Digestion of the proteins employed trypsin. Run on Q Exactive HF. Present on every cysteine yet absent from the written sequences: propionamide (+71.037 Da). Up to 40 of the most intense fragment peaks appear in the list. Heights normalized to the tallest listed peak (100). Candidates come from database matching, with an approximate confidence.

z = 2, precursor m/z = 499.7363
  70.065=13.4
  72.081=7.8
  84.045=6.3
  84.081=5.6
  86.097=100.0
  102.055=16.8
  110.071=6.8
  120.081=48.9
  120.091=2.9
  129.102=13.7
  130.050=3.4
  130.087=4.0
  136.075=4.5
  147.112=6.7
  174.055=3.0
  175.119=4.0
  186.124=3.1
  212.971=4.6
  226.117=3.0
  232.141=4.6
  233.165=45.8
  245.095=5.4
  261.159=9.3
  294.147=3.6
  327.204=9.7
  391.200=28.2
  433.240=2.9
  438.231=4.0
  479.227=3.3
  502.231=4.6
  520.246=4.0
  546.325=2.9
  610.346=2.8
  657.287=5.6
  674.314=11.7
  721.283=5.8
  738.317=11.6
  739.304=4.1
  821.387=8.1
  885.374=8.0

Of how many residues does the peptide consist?
7 residues in total.

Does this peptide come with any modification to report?
Yes - dioxidation on W3 and oxidation on M6.

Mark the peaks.
imm(L/I): 86.097
imm(F): 120.081
a2: 233.165
y3: 391.200
imm(E): 102.055
y1-H2O: 129.102
imm(P): 70.065
y5-CH4SO: 674.314
y5: 738.317
y3-CH4SO: 327.204
b2: 261.159
y6: 885.374
y1: 147.112
imm(E-H2O): 84.045
y5-NH3: 721.283
imm(K-NH3): 84.081
int. PM[Oxidation]: 245.095
y4-H2O: 502.231
y4: 520.246
y1-NH3: 130.087
y2: 294.147
b3: 479.227

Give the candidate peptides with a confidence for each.
LFW[Dioxidation]EPM[Oxidation]K
ID confidence: 90%